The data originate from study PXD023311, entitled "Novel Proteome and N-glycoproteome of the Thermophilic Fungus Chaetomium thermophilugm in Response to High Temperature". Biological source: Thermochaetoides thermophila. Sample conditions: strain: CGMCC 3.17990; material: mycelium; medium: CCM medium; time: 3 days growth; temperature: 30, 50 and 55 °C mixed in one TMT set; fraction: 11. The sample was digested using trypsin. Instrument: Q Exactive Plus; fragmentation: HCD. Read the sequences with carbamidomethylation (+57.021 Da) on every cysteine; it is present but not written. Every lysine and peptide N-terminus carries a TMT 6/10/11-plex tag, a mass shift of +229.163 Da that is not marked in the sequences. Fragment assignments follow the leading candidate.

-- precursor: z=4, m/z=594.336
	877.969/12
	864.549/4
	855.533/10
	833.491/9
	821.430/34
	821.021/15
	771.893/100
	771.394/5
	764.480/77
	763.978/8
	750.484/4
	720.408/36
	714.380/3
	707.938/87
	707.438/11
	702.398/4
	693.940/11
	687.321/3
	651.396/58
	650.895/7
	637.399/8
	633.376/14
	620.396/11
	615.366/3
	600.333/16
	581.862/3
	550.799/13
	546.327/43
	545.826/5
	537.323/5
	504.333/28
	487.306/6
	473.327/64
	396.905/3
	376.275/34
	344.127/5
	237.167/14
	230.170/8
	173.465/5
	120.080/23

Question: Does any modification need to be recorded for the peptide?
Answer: Modifications to report: none.

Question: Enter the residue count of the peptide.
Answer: 16 residues.

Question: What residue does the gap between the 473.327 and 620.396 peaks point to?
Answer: The observed gap, 147.069, agrees with the residue mass of phenylalanine (F), 147.068.

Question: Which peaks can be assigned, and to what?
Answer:
376.275: y_1 +K
473.327: y_2 +P
237.167: y_2 2+
620.396: y_3 +F
550.799: b_7 2+
600.333: b_8 2+ +V
714.380: b_10 2+ +PM
771.893: b_11 2+ +D
821.430: b_12 2+ +V
877.969: b_13 2+ +L
344.127: int(PMD)
120.080: immonium F
230.170: whole tag

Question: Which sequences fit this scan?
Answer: EYPRPIDVPMDVLFPK
Conf.: almost certain, 99%

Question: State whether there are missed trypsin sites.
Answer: Zero missed sites.

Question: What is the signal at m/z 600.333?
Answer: m/z 600.333 is identified as b_8 2+, representing the first 8 residues (EYPRPIDV), charge 2+.